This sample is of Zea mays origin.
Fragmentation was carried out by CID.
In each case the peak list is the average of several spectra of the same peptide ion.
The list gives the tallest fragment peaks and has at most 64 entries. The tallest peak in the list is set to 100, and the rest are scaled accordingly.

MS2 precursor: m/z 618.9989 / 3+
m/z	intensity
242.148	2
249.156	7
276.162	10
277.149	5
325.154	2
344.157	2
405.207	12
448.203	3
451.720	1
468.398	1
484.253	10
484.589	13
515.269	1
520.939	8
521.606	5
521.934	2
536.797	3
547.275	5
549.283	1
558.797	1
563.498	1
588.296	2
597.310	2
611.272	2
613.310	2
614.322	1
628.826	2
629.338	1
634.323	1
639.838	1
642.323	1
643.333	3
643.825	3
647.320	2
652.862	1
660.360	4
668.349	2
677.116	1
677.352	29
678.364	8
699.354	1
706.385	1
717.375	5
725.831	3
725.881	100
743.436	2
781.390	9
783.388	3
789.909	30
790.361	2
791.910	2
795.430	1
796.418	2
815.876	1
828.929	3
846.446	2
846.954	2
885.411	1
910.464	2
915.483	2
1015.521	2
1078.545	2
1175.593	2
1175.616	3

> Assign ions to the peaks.
IQ internal = 242.148, a2 = 249.156, y2 = 276.162, b2 = 277.149, b3 = 405.207, y4 = 448.203, b4-18 = 484.253, y5 = 547.275, p-17^3+ = 613.310, y12^2+ = 628.826, y6-17 = 643.333, y6 = 660.360, y13-18^2+ = 668.349, y13^2+ = 677.352, y14-17^2+ = 717.375, y14^2+ = 725.881, b15-18^2+ = 781.390, y15^2+ = 789.909, y16^2+ = 846.446, y16^2+ 13C = 846.954, y9 = 915.483

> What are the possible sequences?
  YIQPPANRPGTLVGDTR (prob. 0.99)

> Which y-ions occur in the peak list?
y2, y4, y5, y6, y9, y12, y13, y14, y15 and y16.

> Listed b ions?
b2 and b3.

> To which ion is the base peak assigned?
That peak, m/z 725.881, is y14^2+: the last 14 residues (PPANRPGTLVGDTR), charge 2+.

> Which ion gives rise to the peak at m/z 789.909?
The peak at m/z 789.909 is y15^2+: the last 15 residues (QPPANRPGTLVGDTR), charge 2+.